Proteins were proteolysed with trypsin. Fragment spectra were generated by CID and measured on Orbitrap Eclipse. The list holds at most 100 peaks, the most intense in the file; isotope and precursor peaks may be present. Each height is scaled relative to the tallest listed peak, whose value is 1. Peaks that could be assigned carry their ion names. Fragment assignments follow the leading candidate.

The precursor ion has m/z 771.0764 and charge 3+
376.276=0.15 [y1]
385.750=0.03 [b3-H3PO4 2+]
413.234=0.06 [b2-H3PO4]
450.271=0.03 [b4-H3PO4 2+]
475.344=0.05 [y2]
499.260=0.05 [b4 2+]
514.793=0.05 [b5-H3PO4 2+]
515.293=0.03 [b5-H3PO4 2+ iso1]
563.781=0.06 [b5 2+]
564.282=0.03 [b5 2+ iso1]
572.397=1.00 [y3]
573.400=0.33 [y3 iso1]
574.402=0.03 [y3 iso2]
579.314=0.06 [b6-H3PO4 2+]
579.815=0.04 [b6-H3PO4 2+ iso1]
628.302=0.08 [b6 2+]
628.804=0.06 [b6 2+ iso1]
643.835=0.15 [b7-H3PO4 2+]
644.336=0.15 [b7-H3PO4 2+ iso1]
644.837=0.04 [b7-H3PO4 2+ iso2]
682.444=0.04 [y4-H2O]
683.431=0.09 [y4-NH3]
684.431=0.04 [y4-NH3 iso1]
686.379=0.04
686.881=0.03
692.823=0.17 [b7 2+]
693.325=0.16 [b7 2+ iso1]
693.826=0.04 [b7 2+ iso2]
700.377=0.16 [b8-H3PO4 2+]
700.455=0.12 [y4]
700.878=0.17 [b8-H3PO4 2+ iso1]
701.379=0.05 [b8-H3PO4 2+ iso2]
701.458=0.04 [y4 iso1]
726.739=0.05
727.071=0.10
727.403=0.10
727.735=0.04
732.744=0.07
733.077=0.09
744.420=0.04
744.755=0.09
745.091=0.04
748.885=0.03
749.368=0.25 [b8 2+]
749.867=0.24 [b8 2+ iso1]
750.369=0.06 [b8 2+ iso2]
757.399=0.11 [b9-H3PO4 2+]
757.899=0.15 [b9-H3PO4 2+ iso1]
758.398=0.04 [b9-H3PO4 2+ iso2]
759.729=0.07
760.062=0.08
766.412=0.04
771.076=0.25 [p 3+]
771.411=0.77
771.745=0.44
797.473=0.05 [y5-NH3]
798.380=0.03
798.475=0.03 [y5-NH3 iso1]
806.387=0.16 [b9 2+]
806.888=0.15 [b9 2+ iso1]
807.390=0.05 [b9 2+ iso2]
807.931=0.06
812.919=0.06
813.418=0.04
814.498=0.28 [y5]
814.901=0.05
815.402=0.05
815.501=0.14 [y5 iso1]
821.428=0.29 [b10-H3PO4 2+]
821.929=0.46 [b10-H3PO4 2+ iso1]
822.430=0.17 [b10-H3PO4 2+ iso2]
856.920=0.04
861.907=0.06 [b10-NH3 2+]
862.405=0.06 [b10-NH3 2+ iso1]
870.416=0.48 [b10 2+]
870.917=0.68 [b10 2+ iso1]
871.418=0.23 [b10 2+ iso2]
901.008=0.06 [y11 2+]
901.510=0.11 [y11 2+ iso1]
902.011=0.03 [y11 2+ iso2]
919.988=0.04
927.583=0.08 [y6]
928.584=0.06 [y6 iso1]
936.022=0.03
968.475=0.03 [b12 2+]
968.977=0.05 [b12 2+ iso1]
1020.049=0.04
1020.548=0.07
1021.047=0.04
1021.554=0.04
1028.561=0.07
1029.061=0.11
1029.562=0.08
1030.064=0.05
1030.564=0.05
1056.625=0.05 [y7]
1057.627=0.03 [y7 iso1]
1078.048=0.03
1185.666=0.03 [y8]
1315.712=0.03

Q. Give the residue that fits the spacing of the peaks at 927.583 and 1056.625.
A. With a residue mass of 129.043, glutamate (E) matches the gap of 129.042.

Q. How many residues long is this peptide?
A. Peptide length = 13 residues.

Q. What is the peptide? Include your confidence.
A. (tmt)-NS(ph)K(tmt)EEEEINQPVK(tmt)
Match confidence: confident, 99%
Lower-ranked matches: none in contention

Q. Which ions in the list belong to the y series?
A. y1, y2, y3, y4, y5, y6, y7, y8 and y11.

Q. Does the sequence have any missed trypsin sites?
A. Missed cleavages: 1; C-terminal to K3.

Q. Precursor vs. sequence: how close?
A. Calc. m/z 771.0765, error -0.1 ppm.

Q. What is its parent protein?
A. Uncharacterized protein (PF3D7_0821400, Q8IB48), residues 18 to 30.